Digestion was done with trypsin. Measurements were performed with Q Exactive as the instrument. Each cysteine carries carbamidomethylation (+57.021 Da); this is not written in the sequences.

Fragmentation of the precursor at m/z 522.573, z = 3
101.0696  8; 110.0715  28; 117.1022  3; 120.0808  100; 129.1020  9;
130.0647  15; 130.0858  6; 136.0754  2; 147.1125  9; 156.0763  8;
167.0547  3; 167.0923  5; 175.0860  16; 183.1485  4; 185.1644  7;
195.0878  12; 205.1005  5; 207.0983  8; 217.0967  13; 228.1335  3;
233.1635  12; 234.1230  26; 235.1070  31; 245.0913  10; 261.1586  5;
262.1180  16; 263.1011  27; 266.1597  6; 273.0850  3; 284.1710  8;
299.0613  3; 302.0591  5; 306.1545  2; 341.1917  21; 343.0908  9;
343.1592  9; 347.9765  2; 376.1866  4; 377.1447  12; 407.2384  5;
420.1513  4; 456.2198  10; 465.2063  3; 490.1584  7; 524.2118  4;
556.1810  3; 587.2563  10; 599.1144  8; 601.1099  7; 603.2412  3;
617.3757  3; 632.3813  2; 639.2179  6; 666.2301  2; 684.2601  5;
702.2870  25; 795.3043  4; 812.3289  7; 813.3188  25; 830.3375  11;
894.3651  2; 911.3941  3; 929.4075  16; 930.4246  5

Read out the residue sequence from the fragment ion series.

The precursor m/z of 522.573 at charge 3+ translates to a neutral mass of 1564.697 Da.

The y ions, taken from the C-terminus, build up from water plus a proton (19.018):
y1 147.1125: +128.0947 = K
y2 284.1710: +137.0585 = H
y3 341.1917: +57.0207 = G
y4 456.2198: +115.0281 = D
y5 587.2563: +131.0365 = M
y6 702.2870: +115.0307 = D
y7 830.3375: +128.0505 = Q
y8 929.4075: +99.0700 = V
Last y ion to whole peptide (MH+): 636.30 = an unassigned stretch

Series: b; read from: N-terminus; start: a proton (1.007):
b2 262.1180: +261.1107 = a gap that could be F + N
b3 377.1447: +115.0267 = D
b4 524.2118: +147.0671 = F

Across the two ladders, b 524.2118 to the complement of y 929.4075: 113.09 = L/I

Reading, N- to C-terminus: [gap 261.1107]DFLVQDMDGHK (unresolved stretches are given as masses). Read L as L or I.

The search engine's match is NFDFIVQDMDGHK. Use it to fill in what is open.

261.1107: NF, 261.111 by calculation
Whole peptide: calculated 1564.698 Da, measured 1564.697.

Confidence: 99%
Peak annotations:
147.1125,y1
284.1710,y2
341.1917,y3
456.2198,y4
587.2563,y5
702.2870,y6
830.3375,y7
929.4075,y8
465.2063,y8^2
262.1180,b2
377.1447,b3
524.2118,b4
129.1020,y1-H2O
130.0858,y1-NH3
266.1597,y2-H2O
812.3289,y7-H2O
813.3188,y7-NH3
911.3941,y8-H2O
245.0913,b2-NH3
234.1230,a2
167.0923,int. GH-CO
195.0878,int. GH
228.1335,int. VQ
233.1635,int. FI-CO
235.1070,int. FD-CO
261.1586,int. FI
263.1011,int. FD
343.1592,int. VQD
376.1866,int. DFI
490.1584,int. QDMD
101.0696,Imm-Q
110.0715,Imm-H
120.0808,Imm-F